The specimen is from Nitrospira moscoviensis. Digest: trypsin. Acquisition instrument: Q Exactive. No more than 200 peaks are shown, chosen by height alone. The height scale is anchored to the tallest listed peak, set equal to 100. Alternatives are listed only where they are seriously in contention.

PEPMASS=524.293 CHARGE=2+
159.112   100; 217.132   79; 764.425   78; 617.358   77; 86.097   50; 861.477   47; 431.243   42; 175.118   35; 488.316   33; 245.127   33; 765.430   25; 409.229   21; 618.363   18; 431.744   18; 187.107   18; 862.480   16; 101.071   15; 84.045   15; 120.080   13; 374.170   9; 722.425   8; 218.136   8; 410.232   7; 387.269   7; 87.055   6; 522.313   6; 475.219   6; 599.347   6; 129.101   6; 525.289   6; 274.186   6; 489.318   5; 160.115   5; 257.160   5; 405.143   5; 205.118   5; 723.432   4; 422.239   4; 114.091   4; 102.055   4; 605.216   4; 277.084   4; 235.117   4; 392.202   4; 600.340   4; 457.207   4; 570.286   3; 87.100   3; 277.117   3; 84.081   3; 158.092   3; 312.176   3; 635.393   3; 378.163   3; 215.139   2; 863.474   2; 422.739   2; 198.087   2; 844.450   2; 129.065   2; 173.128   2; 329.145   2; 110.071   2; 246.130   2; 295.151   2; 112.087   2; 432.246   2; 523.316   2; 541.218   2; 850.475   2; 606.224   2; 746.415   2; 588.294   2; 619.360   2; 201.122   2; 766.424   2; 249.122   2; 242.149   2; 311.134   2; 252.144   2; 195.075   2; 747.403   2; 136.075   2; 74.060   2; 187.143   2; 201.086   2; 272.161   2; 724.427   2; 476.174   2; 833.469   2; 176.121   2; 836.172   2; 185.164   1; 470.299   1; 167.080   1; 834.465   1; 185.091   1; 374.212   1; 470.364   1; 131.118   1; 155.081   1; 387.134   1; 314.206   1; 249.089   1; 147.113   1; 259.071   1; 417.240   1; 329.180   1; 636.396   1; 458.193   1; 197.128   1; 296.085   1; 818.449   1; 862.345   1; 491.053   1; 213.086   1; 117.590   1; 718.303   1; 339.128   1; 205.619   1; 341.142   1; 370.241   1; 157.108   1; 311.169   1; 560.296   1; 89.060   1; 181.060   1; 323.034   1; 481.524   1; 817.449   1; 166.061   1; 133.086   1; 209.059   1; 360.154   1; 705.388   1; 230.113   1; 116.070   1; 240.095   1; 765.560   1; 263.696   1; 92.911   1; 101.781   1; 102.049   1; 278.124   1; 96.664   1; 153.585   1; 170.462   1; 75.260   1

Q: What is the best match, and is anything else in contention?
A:
* SVPFETIVR - confident, 99%

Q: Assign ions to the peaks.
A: 175.118 [y1], 274.186 [y2], 387.269 [y3], 488.316 [y4], 617.358 [y5], 764.425 [y6], 861.477 [y7], 431.243 [y7++], 187.107 [b2], 157.108 [y1-H2O], 158.092 [y1-NH3], 257.160 [y2-NH3], 370.241 [y3-NH3], 599.347 [y5-H2O], 746.415 [y6-H2O], 747.403 [y6-NH3], 844.450 [y7-NH3], 422.239 [y7-H2O++], 159.112 [a2], 187.143 [internal TI-CO], 197.128 [internal VP], 215.139 [internal TI], 217.132 [internal PF-CO], 245.127 [internal PF], 249.122 [internal FE-CO], 277.117 [internal FE], 314.206 [internal TIV], 360.154 [internal FET-H2O], 374.170 [internal PFE], 378.163 [internal FET], 475.219 [internal PFET], 74.060 [imm. T], 84.045 [imm. E-H2O], 86.097 [imm. L/I], 102.055 [imm. E], 112.087 [imm. R-NH3], 120.080 [imm. F], 87.100 [imm. L/I iso1], 160.115 [a2 iso1], 176.121 [y1 iso1], 218.136 [internal PF-CO iso1], 246.130 [internal PF iso1], 422.739 [y7-H2O++ iso1], 431.744 [y7++ iso1], 432.246 [y7++ iso2], 489.318 [y4 iso1], 618.363 [y5 iso1], 619.360 [y5 iso2], 765.430 [y6 iso1], 862.480 [y7 iso1]
Probable second peptide in the scan: M(ox)EQAEIQSLLPHR, 3+, precursor 523.27. Ions: 277.084 [b2], 312.176 [y2], 405.143 [b3], 409.229 [y3], 522.313 [y4], 605.216 [b5], 635.393 [y5], 718.303 [b6], 722.425 [y6]